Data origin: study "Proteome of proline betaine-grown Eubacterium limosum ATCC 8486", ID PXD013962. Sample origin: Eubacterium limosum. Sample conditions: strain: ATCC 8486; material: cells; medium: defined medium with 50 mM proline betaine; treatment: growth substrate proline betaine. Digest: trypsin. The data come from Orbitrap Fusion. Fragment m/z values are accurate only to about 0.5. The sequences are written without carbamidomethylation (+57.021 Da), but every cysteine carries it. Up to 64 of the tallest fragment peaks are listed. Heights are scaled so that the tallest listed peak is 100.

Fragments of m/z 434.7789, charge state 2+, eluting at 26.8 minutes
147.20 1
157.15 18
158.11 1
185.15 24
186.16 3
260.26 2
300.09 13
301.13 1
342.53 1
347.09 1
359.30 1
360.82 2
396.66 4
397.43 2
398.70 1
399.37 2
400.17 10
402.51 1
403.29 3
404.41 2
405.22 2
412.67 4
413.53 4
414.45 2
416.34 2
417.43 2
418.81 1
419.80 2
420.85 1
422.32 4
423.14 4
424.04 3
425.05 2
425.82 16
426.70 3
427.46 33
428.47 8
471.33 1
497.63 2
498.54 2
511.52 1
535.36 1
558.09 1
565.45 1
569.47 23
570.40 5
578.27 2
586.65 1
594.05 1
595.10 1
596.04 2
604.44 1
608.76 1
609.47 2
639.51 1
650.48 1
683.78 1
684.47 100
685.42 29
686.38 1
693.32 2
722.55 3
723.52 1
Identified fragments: y5 at 569.47 | y6 at 684.47 | y7++ at 399.37 | b2 at 185.15 | b3 at 300.09 | b6 at 609.47 | b7 at 722.55 | a2 at 157.15 | p-H2O++ at 425.82 | y5 isotope at 570.40 | y6 isotope at 685.42 | b7 isotope at 723.52
Proposed sequence: ALDPLVIK
Confidence: 0.99
Modifications: none | Error: +0.3 ppm | Share of listed intensity explained: 63% | Bond coverage: 5 of 7 | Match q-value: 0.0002 | Stretches of unproven order: P4-V6